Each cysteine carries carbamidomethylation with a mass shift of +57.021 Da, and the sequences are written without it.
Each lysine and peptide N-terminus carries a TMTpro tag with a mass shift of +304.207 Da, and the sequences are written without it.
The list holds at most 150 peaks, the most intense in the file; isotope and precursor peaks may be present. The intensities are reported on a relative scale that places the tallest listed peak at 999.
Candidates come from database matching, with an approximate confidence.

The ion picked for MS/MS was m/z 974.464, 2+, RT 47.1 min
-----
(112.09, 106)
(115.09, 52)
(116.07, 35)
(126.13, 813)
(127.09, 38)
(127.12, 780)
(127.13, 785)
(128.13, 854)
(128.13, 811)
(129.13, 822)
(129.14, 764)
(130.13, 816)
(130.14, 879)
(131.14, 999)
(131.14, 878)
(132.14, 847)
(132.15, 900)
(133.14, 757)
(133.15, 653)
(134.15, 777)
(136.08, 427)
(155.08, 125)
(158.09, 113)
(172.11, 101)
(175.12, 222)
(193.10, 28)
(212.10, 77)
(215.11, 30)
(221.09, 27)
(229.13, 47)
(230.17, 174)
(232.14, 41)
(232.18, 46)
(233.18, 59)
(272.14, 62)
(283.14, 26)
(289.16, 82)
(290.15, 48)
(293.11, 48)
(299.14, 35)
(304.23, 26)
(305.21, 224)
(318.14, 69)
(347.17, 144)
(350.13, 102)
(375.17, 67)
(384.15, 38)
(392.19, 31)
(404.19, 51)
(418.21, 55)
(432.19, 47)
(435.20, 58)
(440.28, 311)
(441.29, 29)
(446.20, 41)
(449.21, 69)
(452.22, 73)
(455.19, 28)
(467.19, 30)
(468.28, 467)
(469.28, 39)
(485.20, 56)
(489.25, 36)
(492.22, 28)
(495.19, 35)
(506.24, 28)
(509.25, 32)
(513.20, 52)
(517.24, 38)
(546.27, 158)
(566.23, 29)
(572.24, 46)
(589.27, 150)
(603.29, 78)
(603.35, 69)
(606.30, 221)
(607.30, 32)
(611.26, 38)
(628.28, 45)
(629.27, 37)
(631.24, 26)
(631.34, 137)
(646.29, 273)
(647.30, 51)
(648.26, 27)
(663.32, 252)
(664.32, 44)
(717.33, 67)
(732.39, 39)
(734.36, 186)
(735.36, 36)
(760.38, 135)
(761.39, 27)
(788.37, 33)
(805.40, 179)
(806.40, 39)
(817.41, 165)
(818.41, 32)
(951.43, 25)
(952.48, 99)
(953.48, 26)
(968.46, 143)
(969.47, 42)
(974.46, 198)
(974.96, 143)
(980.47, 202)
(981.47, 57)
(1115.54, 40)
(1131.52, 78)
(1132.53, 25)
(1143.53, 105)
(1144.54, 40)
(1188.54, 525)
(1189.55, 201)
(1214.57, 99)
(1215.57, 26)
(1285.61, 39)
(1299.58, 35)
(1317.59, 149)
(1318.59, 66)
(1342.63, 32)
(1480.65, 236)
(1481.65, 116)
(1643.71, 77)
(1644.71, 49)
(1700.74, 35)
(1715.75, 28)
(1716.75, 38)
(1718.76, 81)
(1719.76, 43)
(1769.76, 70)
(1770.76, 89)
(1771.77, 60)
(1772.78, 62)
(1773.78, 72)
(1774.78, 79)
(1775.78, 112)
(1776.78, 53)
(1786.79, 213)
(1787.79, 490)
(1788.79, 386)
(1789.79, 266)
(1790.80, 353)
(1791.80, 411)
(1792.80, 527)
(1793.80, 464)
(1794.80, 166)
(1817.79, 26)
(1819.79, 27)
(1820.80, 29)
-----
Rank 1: YYEGYYAAGPGYGGR
Match probability: 99%
Modified residues: only the fixed ones
Calculated mass: 1946.9124 Da
Explained intensity: 78%
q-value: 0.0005
Protein match: Lipoma-preferred partner (LPP, Q93052)
Residues: 296-310
Species: Homo sapiens
Assignments: reporter ion (131.14) | reporter ion (132.15) | reporter ion (130.14) | reporter ion (131.14) | reporter ion (128.13) | reporter ion (132.14) | reporter ion (129.13) | reporter ion (130.13) | reporter ion (126.13) | reporter ion (128.13) | reporter ion (127.13) | reporter ion (127.12) | reporter ion (134.15) | reporter ion (129.14) | reporter ion (133.14) | reporter ion (133.15) | y12 (1188.54) | b1 (468.28) | imm Y (136.08) | a1 (440.28) | y7-NH3 (646.29) | y7 (663.32) | y14 (1480.65) | intact tag (305.21) | y1 (175.12) | y6 (606.30) | b5 (980.47) | y12 isotope (1189.55) | prec^2 (974.46) | y8 (734.36) | y9 (805.40) | b4 (817.41) | y6-NH3 (589.27) | y13 (1317.59) | y10 (968.46) | prec^2 isotope (974.96) | b2 (631.34) | b3 (760.38) | internal GP (155.08) | y14 isotope (1481.65) | y1-NH3 (158.09) | imm R-NH3 (112.09) | b6 (1143.53) | internal YEG (350.13) | b7 (1214.57) | a5 (952.48) | y3 (289.16) | y11 (1131.52) | internal GPG (212.10) | y4 (452.22) | a2 (603.35) | internal PGY (318.14) | internal GPGY (375.17) | y8-NH3 (717.33) | y13 isotope (1318.59) | y3-NH3 (272.14) | y4-NH3 (435.20) | b5 isotope (981.47) | internal YEGY (513.20) | y7-NH3 isotope (647.30) | internal YE (293.11) | internal PGYGG (432.19) | y7 isotope (664.32) | y10 isotope (969.47) | y2 (232.14) | a6 (1115.54) | b6 isotope (1144.54) | a3 (732.39) | b8 (1285.61) | b1 isotope (469.28) | y9 isotope (806.40) | internal GYY (384.15) | internal GP-CO (127.09) | y8 isotope (735.36) | y13-H2O (1299.58) | y9-NH3 (788.37) | y6 isotope (607.30) | y5 (509.25) | b9 (1342.63) | b4 isotope (818.41) | y2-NH3 (215.11) | a1 isotope (441.29) | internal GY-CO (193.10) | y5-NH3 (492.22) | internal GYYA (455.19) | b3 isotope (761.39) | internal GY (221.09) | a5 isotope (953.48) | b7 isotope (1215.57) | internal AGPG (283.14) | y10-NH3 (951.43) | y11 isotope (1132.53)

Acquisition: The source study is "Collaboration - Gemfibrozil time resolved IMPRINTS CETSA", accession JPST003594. The sample comes from Homo sapiens. Proteolysis: trypsin. Instrument: Q Exactive (fragmentation by HCD).